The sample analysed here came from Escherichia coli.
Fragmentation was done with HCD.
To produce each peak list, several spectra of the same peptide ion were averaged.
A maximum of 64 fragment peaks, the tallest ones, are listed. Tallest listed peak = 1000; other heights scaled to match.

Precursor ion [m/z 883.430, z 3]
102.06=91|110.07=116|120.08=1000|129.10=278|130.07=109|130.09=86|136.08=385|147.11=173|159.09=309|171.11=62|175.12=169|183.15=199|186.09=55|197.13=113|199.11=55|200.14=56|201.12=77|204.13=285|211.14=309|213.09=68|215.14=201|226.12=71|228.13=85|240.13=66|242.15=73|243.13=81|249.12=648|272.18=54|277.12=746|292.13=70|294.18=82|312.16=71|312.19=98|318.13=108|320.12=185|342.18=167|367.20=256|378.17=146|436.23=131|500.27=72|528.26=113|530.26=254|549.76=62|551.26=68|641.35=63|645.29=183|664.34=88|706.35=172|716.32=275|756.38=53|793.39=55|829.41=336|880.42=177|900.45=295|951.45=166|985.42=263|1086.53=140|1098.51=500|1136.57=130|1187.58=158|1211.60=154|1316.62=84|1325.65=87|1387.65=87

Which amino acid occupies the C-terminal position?
Lysine [K].

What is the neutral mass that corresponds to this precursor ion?
2647.268 Da. Working: subtract the proton mass 1.00728 from the m/z, then multiply by 3.

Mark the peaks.
y1 at 147.11, y2 at 204.13, y3 at 367.20, y4 at 530.26, y5 at 645.29, y6 at 716.32, y7 at 829.41, y8 at 900.45, y9 at 1086.53, y10 at 1187.58, y11 at 1316.62, y12 at 1387.65, b2 at 277.12, b3 at 378.17, y1-H2O at 129.10, y1-NH3 at 130.09, a2 at 249.12, internal TP-CO at 171.11, internal PL-CO at 183.15, internal TP at 199.11, internal KA at 200.14, internal PL at 211.14, internal TPL-H2O at 294.18, internal TPL at 312.19, internal MW at 318.13, internal PLM at 342.18, internal PLMW at 528.26, internal PLMWI at 641.35, internal PLMWID at 756.38, imm(E) at 102.06, imm(F) at 120.08, imm(Y) at 136.08, imm(W) at 159.09

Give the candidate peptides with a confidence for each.
FETPLMWIDKAETWALADYYGK, probability 0.99

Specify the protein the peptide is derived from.
7-cyano-7-deazaguanine synthase (queC, P77756), residues 156 to 177.

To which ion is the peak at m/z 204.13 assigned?
The identity of the m/z 204.13 peak is y2: the last 2 residues (GK), charge 1+.

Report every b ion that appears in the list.
b2 and b3.